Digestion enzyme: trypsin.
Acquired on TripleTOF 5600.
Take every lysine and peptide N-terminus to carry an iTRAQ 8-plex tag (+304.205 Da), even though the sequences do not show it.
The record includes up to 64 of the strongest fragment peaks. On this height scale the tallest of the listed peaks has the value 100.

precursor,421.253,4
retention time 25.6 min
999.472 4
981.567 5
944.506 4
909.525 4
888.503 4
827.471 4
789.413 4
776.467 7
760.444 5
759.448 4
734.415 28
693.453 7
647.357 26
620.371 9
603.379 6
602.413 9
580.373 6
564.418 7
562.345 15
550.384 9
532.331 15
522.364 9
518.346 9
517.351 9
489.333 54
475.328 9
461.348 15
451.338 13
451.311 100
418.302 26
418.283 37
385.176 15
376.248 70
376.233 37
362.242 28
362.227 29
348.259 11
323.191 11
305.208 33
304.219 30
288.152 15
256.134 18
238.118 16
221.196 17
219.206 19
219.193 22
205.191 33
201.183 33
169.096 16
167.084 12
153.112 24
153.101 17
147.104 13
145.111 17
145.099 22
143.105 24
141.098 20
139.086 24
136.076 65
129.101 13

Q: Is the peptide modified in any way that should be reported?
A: No modification to report.

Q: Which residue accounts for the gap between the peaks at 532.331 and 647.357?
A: The observed gap, 115.026, agrees with the residue mass of aspartate (D), 115.027.

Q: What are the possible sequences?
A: LGGDLETIQK [0.99]

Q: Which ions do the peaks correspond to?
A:
451.311,y1
418.302,b1
532.331,b3
647.357,b4
760.444,b5
562.345,y2-NH3
776.467,y4-NH3
305.208,cleaved tag

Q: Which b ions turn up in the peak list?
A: b1, b3, b4 and b5.